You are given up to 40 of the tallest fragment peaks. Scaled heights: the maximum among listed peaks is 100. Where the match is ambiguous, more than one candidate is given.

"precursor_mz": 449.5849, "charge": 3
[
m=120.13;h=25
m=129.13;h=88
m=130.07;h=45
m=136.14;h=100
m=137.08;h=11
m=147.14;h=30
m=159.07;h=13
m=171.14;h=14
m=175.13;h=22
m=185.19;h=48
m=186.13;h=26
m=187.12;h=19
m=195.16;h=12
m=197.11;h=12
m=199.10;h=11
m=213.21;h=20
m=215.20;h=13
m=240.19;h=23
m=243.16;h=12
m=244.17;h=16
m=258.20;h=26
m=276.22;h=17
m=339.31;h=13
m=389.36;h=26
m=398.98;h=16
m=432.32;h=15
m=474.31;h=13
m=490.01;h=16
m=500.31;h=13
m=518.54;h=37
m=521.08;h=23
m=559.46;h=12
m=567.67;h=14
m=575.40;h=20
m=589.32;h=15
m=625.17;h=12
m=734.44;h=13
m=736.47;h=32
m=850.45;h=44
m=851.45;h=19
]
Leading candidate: VLVGKNFDEVAR (99%)
PTMs: none
Monoisotopic mass: 1345.7354 Da
Intensity explained: 32%
Cleavages seen: 8 of 11
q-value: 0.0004
Neutral mass: 1345.733 Da
Residues the ladder does not order: V1-L2, E9-A11
Interpreted peaks:
175.13 y1
474.31 y4
589.32 y5
736.47 y6
850.45 y7
490.01 y8(2+)
518.54 y9(2+)
213.21 b2
195.16 b2-18
185.19 a2
120.13 imm F
851.45 y7 M+1

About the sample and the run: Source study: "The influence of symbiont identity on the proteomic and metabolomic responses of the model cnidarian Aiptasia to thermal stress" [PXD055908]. The sample originates from Exaiptasia diaphana. Experimental condition: material: host tissue fraction (symbionts removed). For digestion, trypsin was used. For these measurements the instrument was Orbitrap Fusion Lumos and fragmentation was done by HCD. Fragment masses are of low resolution, good to about 0.5 m/z.